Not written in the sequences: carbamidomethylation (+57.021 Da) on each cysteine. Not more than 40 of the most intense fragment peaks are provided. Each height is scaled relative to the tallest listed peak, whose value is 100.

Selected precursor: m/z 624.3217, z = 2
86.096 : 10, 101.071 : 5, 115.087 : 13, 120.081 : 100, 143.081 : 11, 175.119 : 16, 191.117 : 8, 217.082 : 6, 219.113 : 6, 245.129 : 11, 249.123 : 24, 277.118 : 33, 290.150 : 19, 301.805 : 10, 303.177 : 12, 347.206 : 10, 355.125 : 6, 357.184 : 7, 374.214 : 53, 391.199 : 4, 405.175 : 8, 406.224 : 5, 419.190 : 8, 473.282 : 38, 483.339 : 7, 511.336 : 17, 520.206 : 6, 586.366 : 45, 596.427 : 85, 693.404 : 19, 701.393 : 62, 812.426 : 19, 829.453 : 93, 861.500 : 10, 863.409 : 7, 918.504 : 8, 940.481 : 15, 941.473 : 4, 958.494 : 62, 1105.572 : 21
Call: AAFEQDLVAQR - 0.99
PTMs: none | Elemental formula: C54H86N16O18 | Monoisotopic mass: 1246.6306 Da | Bond coverage: 9 of 10 | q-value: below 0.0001 | Taxon: Sordaria macrospora | Neutral mass: 1246.629 Da
Fragment ions: 175.119: y1 | 303.177: y2 | 374.214: y3 | 473.282: y4 | 586.366: y5 | 701.393: y6 | 829.453: y7 | 958.494: y8 | 1105.572: y9 | 143.081: b2 | 290.150: b3 | 419.190: b4 | 357.184: y3-NH3 | 812.426: y7-NH3 | 406.224: y7-H2O²⁺ | 940.481: y8-H2O | 941.473: y8-NH3 | 115.087: a2 | 391.199: a4 | 191.117: int AF-CO | 219.113: int AF | 249.123: int FE-CO | 277.118: int FE | 405.175: int FEQ | 520.206: int FEQD | 86.096: Imm-L/I | 101.071: Imm-Q | 120.081: Imm-F

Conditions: Sample organism: Sordaria macrospora. Experimental condition: strain: R19027 (wild type); genotype: wild type; genome: PRJNA391581; material: mycelium; time: 7 days; medium: BMM liquid medium; method: trypsin digestion, pH 8. The proteins were cleaved with trypsin.